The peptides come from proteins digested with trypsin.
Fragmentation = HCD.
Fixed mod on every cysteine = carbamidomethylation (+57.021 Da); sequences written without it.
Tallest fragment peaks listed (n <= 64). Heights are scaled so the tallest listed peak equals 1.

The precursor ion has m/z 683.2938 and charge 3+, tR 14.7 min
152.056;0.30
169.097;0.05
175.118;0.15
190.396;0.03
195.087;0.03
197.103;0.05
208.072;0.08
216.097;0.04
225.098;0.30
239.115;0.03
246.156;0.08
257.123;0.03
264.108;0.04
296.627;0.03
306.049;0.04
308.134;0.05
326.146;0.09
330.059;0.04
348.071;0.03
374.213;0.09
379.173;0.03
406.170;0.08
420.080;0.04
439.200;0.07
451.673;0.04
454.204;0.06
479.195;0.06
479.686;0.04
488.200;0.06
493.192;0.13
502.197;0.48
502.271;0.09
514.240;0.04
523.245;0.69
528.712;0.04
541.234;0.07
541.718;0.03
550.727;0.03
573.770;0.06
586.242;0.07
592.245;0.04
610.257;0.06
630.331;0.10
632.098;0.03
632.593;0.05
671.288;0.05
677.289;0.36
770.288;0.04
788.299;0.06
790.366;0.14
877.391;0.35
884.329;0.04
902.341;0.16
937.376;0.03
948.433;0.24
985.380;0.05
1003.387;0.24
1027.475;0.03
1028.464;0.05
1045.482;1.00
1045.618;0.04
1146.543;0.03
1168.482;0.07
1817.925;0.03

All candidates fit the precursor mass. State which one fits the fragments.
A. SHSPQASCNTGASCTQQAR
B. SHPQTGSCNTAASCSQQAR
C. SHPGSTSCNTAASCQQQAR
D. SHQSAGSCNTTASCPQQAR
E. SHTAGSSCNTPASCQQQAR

SHTAGSSCNTPASCQQQAR, labeled E. Number of matched b and y ions: 7 for A, 8 for B, 14 for C, 6 for D and 24 for E.

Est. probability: 99%
Fragment annotation: int PA at 169.097 | y1 at 175.118 | a2 at 197.103 | int NT at 216.097 | b2 at 225.098 | int HT at 239.115 | y2 at 246.156 | int QQ at 257.123 | b3-18 at 308.134 | b3 at 326.146 | y3 at 374.213 | b4-18 at 379.173 | y7^2 at 439.200 | b9^2 at 451.673 | b5 at 454.204 | b10-18^2 at 493.192 | b10^2 at 502.197 | y4 at 502.271 | y9-18^2 at 514.240 | y9^2 at 523.245 | b6 at 541.234 | b11-18^2 at 541.718 | b11^2 at 550.727 | y10^2 at 573.770 | b12^2 at 586.242 | b7-18 at 610.257 | y5 at 630.331 | parent-18^3 at 677.289 | b8-18 at 770.288 | b8 at 788.299 | y6 at 790.366 | y7 at 877.391 | b9-18 at 884.329 | b9 at 902.341 | b18^2 at 937.376 | y8 at 948.433 | b10-18 at 985.380 | b10 at 1003.387 | y9-18 at 1027.475 | y9-17 at 1028.464 | y9 at 1045.482